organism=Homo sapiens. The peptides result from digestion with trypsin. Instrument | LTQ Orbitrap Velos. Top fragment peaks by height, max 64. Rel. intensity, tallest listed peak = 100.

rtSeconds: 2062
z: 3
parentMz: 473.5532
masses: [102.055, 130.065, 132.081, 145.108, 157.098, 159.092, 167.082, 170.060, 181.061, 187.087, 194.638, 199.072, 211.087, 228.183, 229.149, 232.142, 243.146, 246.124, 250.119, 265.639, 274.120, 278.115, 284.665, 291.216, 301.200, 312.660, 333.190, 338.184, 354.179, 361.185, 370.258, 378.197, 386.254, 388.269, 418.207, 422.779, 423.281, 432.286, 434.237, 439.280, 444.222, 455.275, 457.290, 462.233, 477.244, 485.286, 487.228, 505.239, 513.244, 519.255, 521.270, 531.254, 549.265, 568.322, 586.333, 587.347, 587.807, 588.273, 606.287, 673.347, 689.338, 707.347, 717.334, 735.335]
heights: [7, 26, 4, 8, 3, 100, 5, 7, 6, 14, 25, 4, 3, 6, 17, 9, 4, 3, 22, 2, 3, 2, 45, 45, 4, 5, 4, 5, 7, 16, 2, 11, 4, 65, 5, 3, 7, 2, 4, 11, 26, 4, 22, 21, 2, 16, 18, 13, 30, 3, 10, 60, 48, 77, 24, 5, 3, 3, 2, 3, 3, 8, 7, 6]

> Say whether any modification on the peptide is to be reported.
Yes. Modification(s): an iTRAQ 4-plex tag on the N-terminus, phosphorylation on S7 and an iTRAQ 4-plex tag on K9.

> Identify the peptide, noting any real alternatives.
[+144.1021]-SETSWES[+79.9663]PK[+144.1021] (confident)

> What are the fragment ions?
102.055 -> immonium E | 145.108 -> whole tag | 159.092 -> immonium W | 194.638 -> y(2)(2+) | 229.149 -> y(3)-H3PO4(2+) | 232.142 -> b(1) | 246.124 -> int. SW-CO | 274.120 -> int. SW | 291.216 -> y(1) | 333.190 -> a(2) | 361.185 -> b(2) | 370.258 -> y(2)-H2O | 388.269 -> y(2) | 434.237 -> a(3) | 444.222 -> b(3)-H2O | 457.290 -> y(3)-H3PO4 | 462.233 -> b(3) | 521.270 -> a(4) | 531.254 -> b(4)-H2O | 549.265 -> b(4) | 586.333 -> y(4)-H3PO4 | 717.334 -> b(5)-H2O

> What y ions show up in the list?
y1 and y2.

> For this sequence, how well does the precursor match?
theoretical_mz=473.5529; error=+0.5 ppm.